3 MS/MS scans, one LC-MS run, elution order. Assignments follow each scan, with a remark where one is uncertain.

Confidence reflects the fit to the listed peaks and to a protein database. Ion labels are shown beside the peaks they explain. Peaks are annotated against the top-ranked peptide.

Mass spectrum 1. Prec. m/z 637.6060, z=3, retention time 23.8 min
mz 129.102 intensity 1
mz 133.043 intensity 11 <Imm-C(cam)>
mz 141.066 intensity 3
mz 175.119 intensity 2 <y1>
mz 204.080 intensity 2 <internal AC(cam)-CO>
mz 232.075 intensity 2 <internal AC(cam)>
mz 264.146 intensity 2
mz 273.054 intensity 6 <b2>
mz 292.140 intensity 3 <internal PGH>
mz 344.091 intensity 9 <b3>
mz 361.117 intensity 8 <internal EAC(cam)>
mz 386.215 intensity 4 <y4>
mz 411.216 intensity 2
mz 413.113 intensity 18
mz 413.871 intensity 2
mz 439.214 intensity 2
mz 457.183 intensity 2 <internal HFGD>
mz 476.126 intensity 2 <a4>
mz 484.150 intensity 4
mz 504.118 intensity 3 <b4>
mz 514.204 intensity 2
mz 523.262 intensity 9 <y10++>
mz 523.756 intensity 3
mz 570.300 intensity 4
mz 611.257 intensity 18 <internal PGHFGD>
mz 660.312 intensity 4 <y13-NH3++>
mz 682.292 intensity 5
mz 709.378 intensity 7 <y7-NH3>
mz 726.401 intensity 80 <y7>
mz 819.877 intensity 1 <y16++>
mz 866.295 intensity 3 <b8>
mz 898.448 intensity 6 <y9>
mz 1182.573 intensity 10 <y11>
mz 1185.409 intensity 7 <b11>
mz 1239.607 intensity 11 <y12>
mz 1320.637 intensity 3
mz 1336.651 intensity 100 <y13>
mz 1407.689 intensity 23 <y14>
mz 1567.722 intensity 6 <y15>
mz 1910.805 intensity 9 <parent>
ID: C(pyrocam)EAC(cam)APGHFGDPSRPGGR
Estimated confidence: 0.75

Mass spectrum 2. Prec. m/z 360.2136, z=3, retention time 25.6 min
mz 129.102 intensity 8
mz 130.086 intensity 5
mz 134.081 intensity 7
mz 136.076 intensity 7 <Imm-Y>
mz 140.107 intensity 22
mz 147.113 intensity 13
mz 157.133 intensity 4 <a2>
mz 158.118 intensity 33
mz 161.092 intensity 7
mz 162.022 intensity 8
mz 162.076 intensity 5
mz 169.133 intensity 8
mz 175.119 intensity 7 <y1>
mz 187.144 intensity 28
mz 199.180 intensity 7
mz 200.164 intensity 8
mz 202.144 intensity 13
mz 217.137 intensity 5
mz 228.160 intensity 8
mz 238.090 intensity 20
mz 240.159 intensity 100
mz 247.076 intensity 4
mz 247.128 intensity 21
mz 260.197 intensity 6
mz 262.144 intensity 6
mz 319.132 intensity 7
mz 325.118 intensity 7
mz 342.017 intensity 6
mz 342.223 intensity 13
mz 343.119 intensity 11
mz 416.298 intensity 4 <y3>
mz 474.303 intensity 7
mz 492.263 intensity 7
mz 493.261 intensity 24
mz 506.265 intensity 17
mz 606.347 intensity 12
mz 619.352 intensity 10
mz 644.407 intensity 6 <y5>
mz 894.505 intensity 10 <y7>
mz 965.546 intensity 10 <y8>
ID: LASYLDK(me)VR
Estimated confidence: 0.30
Could also be: LYREISGLK (0.20); LASYLEKVR (0.05)
Different peptides fit this precursor.

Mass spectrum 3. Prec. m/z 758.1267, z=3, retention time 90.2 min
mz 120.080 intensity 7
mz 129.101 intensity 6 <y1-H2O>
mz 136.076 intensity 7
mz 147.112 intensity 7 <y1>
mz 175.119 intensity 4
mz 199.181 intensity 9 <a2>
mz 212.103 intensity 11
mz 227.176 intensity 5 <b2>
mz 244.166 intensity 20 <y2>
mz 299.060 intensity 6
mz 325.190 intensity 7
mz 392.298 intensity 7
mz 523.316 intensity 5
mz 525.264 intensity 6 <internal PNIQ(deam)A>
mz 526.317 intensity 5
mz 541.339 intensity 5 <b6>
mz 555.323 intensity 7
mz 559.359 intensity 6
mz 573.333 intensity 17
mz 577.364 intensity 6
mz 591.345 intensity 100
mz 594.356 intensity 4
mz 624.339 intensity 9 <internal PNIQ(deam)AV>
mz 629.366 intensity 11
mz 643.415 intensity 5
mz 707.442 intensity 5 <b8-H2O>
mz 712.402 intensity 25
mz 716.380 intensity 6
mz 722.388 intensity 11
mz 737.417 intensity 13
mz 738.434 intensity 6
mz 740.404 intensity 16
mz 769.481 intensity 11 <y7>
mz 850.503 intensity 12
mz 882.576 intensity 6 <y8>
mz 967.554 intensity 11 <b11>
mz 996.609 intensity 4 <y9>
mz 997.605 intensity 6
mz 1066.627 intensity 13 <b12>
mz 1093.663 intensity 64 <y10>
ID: LLGGVTIAQGGVLPNIQ(deam)AVLLPK
Estimated confidence: 0.85

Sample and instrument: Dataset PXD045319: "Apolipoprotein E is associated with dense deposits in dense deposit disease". The sample derives from Homo sapiens. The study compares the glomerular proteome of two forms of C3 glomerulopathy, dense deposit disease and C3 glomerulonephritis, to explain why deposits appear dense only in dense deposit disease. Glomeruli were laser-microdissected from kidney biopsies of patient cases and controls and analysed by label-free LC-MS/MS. FFPE kidney sections; glomeruli laser-microdissected, heat-extracted in Tris/zwittergent, reduced (TCEP), alkylated, trypsin/LysC digested; nanoLC C18 80-min gradient, DDA on Orbitrap Exploris 480 or Q Exactive HF. Enzyme used for proteolysis: trypsin.